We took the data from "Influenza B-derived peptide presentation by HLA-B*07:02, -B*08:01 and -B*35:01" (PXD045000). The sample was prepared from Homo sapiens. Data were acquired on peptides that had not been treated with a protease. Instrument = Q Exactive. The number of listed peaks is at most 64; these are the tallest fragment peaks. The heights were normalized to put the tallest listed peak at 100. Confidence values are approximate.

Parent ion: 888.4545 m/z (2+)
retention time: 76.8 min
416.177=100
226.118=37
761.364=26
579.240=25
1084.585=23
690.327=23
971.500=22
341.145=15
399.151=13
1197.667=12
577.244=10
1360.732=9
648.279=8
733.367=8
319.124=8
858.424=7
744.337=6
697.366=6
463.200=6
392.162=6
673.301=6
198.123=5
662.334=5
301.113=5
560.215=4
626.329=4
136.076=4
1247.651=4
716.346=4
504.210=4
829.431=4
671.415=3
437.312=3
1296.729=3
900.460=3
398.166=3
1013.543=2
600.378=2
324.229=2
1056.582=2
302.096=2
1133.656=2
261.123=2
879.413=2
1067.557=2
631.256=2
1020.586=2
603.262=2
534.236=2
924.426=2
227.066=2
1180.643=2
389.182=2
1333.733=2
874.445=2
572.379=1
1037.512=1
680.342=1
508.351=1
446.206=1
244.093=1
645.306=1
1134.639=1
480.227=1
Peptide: APFM[Oxidation]ANIPLLLYPQDG
Confidence: very strong, 99%
Alternative assignments: nothing close
Molecular formula: C83H126N18O23S | Calculated monoisotopic mass: 1774.8964 Da | Precursor error: -1.1 ppm | Protein match: Prosaposin (PSAP, P07602) | Residues: 169-184 | Taxon: Homo sapiens | Neutral mass: 1774.894 Da | Stretches of unproven order: A1-M4, Q14-G16
Annotation:
416.177=100 = y4+
226.118=37 = internal-PQ
761.364=26 = b7+
579.240=25 = y5+
1084.585=23 = b10+
690.327=23 = internal-PFM[Oxidation]ANI
971.500=22 = b9+
341.145=15 = internal-PQD
399.151=13 = y4-NH3+
1197.667=12 = b11+
577.244=10 = internal-PFM[Oxidation]AN
1360.732=9 = b12+
648.279=8 = b6+
733.367=8 = a7+
319.124=8 = y3+
858.424=7 = b8+
744.337=6 = b7-NH3+
697.366=6 = b7-CH4SO+
463.200=6 = b4+
392.162=6 = internal-PFM[Oxidation]
673.301=6 = n/a
198.123=5 = internal-PQ-CO
662.334=5 = n/a
301.113=5 = y3-H2O+
560.215=4 = n/a
626.329=4 = n/a
136.076=4 = immonium Y
1247.651=4 = n/a
716.346=4 = n/a
504.210=4 = internal-YPQD
829.431=4 = n/a
671.415=3 = n/a
437.312=3 = internal-IPLL
1296.729=3 = b12-CH4SO+
900.460=3 = n/a
398.166=3 = y4-H2O+
1013.543=2 = n/a
600.378=2 = internal-PLLLY
324.229=2 = internal-IPL
1056.582=2 = a10+
302.096=2 = y3-NH3+
1133.656=2 = n/a
261.123=2 = internal-YP
879.413=2 = n/a
1067.557=2 = b10-NH3+
631.256=2 = b6-NH3+
1020.586=2 = b10-CH4SO+
603.262=2 = n/a
534.236=2 = b5+
924.426=2 = n/a
227.066=2 = n/a
1180.643=2 = b11-NH3+
389.182=2 = internal-YPQ
1333.733=2 = n/a
874.445=2 = n/a
572.379=1 = n/a
1037.512=1 = n/a
680.342=1 = n/a
508.351=1 = n/a
446.206=1 = internal-M[Oxidation]ANI
244.093=1 = internal-QD
645.306=1 = n/a
1134.639=1 = n/a
480.227=1 = n/a